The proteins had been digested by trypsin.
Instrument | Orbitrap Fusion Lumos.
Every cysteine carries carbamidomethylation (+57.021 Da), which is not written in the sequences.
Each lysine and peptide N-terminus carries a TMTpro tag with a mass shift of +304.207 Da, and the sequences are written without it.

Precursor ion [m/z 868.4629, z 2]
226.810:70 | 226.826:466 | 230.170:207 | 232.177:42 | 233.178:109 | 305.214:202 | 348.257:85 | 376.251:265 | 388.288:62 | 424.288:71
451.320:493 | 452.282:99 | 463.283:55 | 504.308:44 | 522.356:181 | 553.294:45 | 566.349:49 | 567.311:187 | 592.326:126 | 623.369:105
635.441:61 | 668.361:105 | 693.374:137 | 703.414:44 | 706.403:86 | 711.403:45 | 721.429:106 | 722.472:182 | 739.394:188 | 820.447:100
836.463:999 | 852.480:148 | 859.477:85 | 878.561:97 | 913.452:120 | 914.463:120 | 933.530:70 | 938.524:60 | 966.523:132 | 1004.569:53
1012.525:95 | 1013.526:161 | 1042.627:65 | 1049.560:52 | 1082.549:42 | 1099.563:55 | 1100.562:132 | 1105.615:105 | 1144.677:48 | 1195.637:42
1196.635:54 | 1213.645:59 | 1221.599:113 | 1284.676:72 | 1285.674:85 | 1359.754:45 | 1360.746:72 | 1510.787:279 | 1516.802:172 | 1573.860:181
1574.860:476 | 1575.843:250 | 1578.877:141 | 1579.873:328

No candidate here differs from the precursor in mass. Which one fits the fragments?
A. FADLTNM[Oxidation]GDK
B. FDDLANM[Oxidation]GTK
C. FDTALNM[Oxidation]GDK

The peptide is FDTALNM[Oxidation]GDK (C).

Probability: 0.99
Matched peaks: 305.214 whole tag, 424.288 a1, 451.320 y1, 452.282 b1, 566.349 y2, 567.311 b2, 623.369 y3, 668.361 b3, 706.403 y4-64, 711.403 a4, 739.394 b4, 820.447 y5-64, 836.463 precursor-64^2, 852.480 b5, 933.530 y6-64, 938.524 a6, 966.523 b6, 1004.569 y7-64, 1049.560 b7-64, 1105.615 y8-64
Likely also present: ASETYGVSLAK, charge 2, m/z 867.50; its peaks: 463.283 b2, 522.356 y2, 592.326 b3, 635.441 y3, 693.374 b4, 722.472 y4, 878.561 y6, 1012.525 b7, 1099.563 b8